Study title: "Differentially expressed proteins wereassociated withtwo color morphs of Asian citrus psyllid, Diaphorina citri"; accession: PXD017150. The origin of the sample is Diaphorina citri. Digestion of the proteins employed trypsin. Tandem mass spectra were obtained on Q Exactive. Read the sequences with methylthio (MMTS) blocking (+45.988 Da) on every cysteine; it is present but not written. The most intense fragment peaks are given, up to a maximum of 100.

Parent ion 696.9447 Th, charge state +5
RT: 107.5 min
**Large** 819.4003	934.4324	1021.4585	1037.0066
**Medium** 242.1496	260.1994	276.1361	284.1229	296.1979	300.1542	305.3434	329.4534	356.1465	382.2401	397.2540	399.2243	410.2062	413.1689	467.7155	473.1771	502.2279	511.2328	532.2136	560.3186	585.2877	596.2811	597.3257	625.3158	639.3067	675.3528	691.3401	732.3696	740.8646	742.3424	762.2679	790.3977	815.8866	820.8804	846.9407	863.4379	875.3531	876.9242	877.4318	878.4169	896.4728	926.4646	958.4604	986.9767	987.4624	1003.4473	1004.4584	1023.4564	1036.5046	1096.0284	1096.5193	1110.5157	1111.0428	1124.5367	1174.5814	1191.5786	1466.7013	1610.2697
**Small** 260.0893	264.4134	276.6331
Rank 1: VGPEELKPALSMCTHLVYGFAGISDSGDYHIK, probability 0.90
Elemental formula: C155H238N38O47S3; Calculated mass: 3479.6564 Da; Precursor error: +8.8 ppm; Matched intensity: 59%; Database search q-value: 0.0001; Organism: Diaphorina citri; Observed mass: 3479.687 Da; Order not shown by the fragments: V1-L6, K7-L16, F20-A21, G22-I23, I31-K32
Assigned peaks:
260.1994,y2 +IK
397.2540,y3 +H
560.3186,y4 +Y
675.3528,y5 +D
732.3696,y6 +G
819.4003,y7 +S
410.2062,y7^2
934.4324,y8 +D
467.7155,y8^2
1021.4585,y9 +S
511.2328,y9^2
1191.5786,y11 +GI
596.2811,y11^2
1466.7013,y14 +GFA
625.3158,b6
876.9242,b16^2
926.4646,b17^2 +V
1036.5046,b19^2 +YG
691.3401,b19^3
1003.4473,y9-H2O
502.2279,y9-H2O^2
597.3257,a6
242.1496,internal AGI
260.0893,internal DSG
276.1361,internal GFA
284.1229,internal GPE
356.1465,internal PEE
413.1689,internal GPEE
473.1771,internal GDYH
877.4318,b16^2 iso1
1004.4584,y9-H2O iso1
1037.0066,b19^2 iso1